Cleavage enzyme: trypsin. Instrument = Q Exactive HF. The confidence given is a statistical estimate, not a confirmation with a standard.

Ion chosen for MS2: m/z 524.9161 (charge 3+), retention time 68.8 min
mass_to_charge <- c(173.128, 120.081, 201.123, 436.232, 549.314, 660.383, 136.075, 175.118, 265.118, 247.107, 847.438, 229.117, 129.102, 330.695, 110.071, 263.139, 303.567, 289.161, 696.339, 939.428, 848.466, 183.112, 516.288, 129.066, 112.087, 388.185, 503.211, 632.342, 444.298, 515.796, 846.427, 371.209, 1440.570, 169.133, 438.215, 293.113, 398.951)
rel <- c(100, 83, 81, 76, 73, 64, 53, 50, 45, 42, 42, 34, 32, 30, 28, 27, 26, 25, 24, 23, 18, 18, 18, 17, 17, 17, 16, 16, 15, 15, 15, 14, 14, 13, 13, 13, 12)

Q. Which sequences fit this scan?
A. EYLDIDQM[+15.9949]IFNR (confidence 99%)

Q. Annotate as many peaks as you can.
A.
ion	m/z
imm. R-NH3	112.087
imm. F	120.081
imm. Y	136.075
y1	175.118
int(LD-CO)	201.123
int(LD)	229.117
a2	265.118
y2	289.161
b2	293.113
b3-H2O	388.185
y3	436.232
b4-H2O	503.211
y4	549.314
y5	696.339
y7	939.428

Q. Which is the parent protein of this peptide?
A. Amine oxidase [copper-containing] 3 (AOC3, Q9TTK6), residues 175 to 186 (shared; other genes: 4).